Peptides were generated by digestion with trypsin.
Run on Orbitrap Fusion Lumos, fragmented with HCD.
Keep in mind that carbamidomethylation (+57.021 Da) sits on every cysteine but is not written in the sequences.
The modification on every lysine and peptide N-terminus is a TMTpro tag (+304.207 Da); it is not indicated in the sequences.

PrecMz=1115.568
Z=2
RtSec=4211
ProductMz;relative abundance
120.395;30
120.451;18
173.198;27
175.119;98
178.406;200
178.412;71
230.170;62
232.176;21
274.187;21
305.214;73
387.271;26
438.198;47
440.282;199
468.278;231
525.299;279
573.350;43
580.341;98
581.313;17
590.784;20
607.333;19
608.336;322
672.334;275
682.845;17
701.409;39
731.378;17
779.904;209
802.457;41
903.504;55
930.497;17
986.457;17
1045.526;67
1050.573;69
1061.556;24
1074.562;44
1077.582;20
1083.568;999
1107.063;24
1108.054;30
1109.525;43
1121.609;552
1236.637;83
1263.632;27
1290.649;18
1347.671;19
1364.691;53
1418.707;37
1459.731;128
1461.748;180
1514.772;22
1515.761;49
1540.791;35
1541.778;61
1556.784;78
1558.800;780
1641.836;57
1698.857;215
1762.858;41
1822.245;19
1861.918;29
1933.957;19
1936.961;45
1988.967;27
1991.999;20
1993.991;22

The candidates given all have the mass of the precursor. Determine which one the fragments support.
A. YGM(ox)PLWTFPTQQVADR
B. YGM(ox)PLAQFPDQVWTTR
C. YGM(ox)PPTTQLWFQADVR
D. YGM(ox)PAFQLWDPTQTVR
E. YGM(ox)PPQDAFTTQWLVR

Result: E, YGM(ox)PPQDAFTTQWLVR. How many b and y ions match? 11 for A, 9 for B, 13 for C, 10 for D and 21 for E.

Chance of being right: 99%
Assignments: 1083.568 (parent-CH4SO^2); 1558.800 (y13); 1121.609 (y9); 608.336 (b3-CH4SO); 525.299 (b2); 672.334 (b3); 468.278 (b1); 1698.857 (y15-CH4SO); 779.904 (y13^2); 440.282 (a1); 1461.748 (y12); 175.119 (y1); 1236.637 (y10); 305.214 (tag ion); 1050.573 (y8); 1045.526 (b7-CH4SO); 1541.778 (y13-NH3); 1641.836 (y14-CH4SO); 903.504 (y7); 1364.691 (y11); 438.198 (internal PPQD); 573.350 (y4); 1109.525 (b7); 1762.858 (y15); 802.457 (y6); 701.409 (y5); 1540.791 (y13-H2O); 1263.632 (b9-CH4SO); 387.271 (y3); 1107.063 (parent-NH3^2); 274.187 (y2); 1347.671 (y11-NH3); 930.497 (b6-CH4SO); 731.378 (y12^2); 682.845 (y11^2)